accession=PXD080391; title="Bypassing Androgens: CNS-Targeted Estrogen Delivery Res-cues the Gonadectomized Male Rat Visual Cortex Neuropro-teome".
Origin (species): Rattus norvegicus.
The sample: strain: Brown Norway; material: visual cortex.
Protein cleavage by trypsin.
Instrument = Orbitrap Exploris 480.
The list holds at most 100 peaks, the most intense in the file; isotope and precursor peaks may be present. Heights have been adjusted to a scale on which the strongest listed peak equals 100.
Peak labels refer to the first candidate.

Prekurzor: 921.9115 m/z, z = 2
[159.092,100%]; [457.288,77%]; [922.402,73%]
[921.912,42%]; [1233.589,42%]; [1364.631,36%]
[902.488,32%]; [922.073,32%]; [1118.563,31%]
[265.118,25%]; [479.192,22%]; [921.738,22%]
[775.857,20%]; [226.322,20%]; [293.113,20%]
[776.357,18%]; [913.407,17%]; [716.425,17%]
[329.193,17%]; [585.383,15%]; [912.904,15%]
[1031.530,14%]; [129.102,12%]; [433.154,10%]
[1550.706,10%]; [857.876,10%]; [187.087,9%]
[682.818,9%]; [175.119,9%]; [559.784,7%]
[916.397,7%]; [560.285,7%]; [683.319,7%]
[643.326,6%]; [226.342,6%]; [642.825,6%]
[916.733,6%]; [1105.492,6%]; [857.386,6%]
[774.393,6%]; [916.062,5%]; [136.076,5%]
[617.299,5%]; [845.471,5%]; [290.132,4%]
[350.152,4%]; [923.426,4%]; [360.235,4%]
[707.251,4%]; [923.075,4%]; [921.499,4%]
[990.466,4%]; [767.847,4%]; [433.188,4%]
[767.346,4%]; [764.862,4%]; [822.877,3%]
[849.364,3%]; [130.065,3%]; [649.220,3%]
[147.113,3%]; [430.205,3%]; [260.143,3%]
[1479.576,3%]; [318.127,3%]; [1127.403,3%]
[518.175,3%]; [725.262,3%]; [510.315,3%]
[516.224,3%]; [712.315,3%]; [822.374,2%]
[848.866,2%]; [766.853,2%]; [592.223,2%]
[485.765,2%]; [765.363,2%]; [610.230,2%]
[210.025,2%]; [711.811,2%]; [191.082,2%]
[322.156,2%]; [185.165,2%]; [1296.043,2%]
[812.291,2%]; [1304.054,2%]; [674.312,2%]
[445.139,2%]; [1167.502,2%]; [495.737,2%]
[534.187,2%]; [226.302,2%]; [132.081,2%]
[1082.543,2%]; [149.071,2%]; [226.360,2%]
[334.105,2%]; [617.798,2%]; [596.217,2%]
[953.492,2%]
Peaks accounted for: 147.113 y1 +K, 360.235 y3 +GR, 457.288 y4 +P, 585.383 y5 +K, 716.425 y6 +M, 845.471 y7 +E, 902.488 y8 +G, 1031.530 y9 +E, 1118.563 y10 +S, 559.784 y10²⁺, 1233.589 y11 +D, 617.299 y11²⁺, 1364.631 y12 +M, 682.818 y12²⁺, 1550.706 y13 +W, 775.857 y13²⁺, 857.386 y14²⁺ +Y, 293.113 b2 +EY, 479.192 b3 +W, 610.230 b4 +M, 725.262 b5 +D, 812.291 b6 +S, 1127.403 b9 +EGE, 848.866 b14²⁺, 129.102 y1-H2O, 674.312 y12-NH3²⁺, 766.853 y13-H2O²⁺, 767.346 y13-NH3²⁺, 592.223 b4-H2O, 707.251 b5-H2O, 265.118 a2, 912.904 precursor-H2O²⁺, 921.912 precursor²⁺, 260.143 internal MK, 290.132 internal WM-CO, 318.127 internal WM, 322.156 internal YW-CO, 334.105 internal MDS, 350.152 internal YW, 433.154 internal WMD, 596.217 internal YWMD, 136.076 imm(Y), 159.092 imm(W), 560.285 y10²⁺ iso1, 617.798 y11²⁺ iso1, 683.319 y12²⁺ iso1, 767.847 y13-NH3²⁺ iso1, 776.357 y13²⁺ iso1, 849.364 b14²⁺ iso1, 913.407 precursor-H2O²⁺ iso1
Suggested sequence: EYWMDSEGEMKPGRK
How sure: very high, 99%
Modified residues: none; Chemical formula: C79H119N21O26S2; Calculated mass: 1841.8077 Da; Intensity explained: 68%; Backbone bonds with an ion: 13 of 14; Stretches of unproven order: G13-R14